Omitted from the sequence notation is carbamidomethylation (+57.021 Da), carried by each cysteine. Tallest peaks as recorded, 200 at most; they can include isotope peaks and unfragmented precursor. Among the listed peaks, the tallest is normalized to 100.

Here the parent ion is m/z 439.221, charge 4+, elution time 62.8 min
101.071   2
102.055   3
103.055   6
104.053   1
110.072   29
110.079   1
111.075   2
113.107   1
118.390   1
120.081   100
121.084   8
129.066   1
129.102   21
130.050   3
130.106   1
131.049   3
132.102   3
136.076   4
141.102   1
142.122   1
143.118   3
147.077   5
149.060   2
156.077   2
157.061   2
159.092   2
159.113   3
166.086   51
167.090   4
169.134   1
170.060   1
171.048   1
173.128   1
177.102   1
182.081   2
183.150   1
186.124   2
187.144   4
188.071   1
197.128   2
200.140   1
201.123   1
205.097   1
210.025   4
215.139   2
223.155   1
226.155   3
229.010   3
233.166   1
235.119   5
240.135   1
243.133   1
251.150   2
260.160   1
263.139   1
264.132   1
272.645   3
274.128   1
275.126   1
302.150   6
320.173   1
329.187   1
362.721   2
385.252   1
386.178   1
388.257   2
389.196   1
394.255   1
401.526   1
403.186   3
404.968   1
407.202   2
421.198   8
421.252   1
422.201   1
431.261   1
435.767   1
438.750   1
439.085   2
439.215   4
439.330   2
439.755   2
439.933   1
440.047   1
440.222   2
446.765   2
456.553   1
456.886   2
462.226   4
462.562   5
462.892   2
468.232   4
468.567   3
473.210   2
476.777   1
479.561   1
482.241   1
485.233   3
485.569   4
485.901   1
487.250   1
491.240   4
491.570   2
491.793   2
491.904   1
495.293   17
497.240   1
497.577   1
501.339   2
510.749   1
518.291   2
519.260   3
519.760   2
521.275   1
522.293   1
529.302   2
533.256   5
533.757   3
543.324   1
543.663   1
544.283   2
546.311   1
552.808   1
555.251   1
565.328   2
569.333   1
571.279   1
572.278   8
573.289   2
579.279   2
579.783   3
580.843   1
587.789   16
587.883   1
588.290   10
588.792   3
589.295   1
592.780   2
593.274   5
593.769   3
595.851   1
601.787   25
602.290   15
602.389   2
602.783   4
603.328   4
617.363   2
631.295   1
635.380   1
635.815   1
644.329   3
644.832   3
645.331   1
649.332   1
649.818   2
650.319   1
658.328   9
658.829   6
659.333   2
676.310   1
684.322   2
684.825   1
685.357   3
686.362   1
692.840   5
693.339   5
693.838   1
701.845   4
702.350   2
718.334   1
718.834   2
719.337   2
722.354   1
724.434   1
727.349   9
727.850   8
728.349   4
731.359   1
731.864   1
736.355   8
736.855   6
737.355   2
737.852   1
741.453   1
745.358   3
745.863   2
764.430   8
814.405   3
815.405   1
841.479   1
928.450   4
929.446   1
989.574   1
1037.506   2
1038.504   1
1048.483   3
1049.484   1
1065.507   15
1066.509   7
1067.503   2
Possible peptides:
1) NDRSVLENHHISSVF, 99%
Modified residues: none | Formula: C75H116N24O25 | Monoisotopic mass: 1752.8543 Da | Backbone bonds with an ion: 12 of 14 | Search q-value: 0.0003 | Protein: Dual specificity calcium/calmodulin-dependent 3',5'-cyclic nucleotide phosphodiesterase 1B (PDE1B, Q01064) | Residues: 287-301 | Neutral mass: 1752.855 Da | Residues whose order the peaks leave open: N1-R3
Fragment assignments:
102.06: imm E
110.07: imm H
111.08: imm H 13C
120.08: imm F
121.08: imm F 13C
166.09: y1
167.09: y1 13C
173.13: internal-IS-CO
201.12: internal-IS
215.14: internal-LE-CO
223.16: internal-HI-CO
243.13: internal-LE
251.15: internal-HI
275.13: internal-HH
386.18: b3
401.53: b10+++
462.23: y8-NH3++
468.23: b12+++
468.57: b12+++ 13C
473.21: b4
497.24: b13+++
497.58: b13+++ 13C
533.26: b9++
533.76: b9++ 13C
544.28: a5
555.25: b5-NH3
572.28: b5
592.78: b10-H2O++
593.27: b10-NH3++
601.79: b10++
602.29: b10++ 13C
649.82: b11-NH3++
650.32: b11-NH3++ 13C
658.33: b11++
658.83: b11++ 13C
659.33: b11++ 13C2
685.36: b6
686.36: b6 13C
692.84: b12-H2O++
693.34: b12-H2O++ 13C
693.84: b12-H2O++ 13C2
701.85: b12++
702.35: b12++ 13C
736.36: b13-H2O++
736.86: b13-H2O++ 13C
737.36: b13-H2O++ 13C2
737.85: b13-H2O++ 13C3
745.36: b13++
745.86: b13++ 13C
814.41: b7
815.41: b7 13C
928.45: b8
929.45: b8 13C
1037.51: a9
1038.50: a9 13C
1048.48: b9-NH3
1049.48: b9-NH3 13C
1065.51: b9
1066.51: b9 13C

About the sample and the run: Source species: Homo sapiens. Sarkosyl-insoluble filaments were extracted from cortex of individuals with FTLD-TDP Type C and analysed by chymotryptic peptide mass spectrometry. The aim was to identify the proteins that make up the filaments, including ANXA11 together with TDP-43. Runs are STAGE-tip peptide fractions from two individuals. Recorded for this sample: material: prefrontal cortex, sarkosyl-insoluble filament extract; clinical group: FTLD-TDP type C; extract: sarkosyl-insoluble, chymotrypsin digest; fraction: 3. The enzyme used for digestion was chymotrypsin. Mass spectrometer Q Exactive Plus, fragmentation HCD.